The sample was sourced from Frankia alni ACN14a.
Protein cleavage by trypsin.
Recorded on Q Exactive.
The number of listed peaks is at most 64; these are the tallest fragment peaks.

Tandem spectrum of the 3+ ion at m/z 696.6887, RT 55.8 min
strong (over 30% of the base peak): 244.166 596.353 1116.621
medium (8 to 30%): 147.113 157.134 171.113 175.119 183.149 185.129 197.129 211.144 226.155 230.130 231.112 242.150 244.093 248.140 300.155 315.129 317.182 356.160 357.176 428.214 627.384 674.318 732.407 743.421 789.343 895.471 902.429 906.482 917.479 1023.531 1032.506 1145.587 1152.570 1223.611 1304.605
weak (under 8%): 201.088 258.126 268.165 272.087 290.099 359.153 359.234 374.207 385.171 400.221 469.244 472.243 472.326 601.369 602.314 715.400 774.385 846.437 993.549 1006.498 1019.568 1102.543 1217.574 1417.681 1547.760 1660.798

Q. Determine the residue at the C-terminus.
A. It is lysine (K).

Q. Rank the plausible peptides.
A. IADQISDSILDAMIKDDPK
Probability correct: 0.99

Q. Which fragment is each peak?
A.
- y1, 147.11
- a2, 157.13
- b2, 185.13
- y2-H2O, 226.16
- y2, 244.17
- int. SDS-H2O, 272.09
- int. SDS, 290.10
- b3, 300.16
- int. ADQ, 315.13
- int. DQI, 357.18
- a4, 400.22
- b4, 428.21
- int. IKDD, 472.24
- y5, 602.31
- y6, 715.40
- y14²⁺, 774.39
- y7, 846.44
- y8, 917.48
- y9, 1032.51
- y10, 1145.59
- y14, 1547.76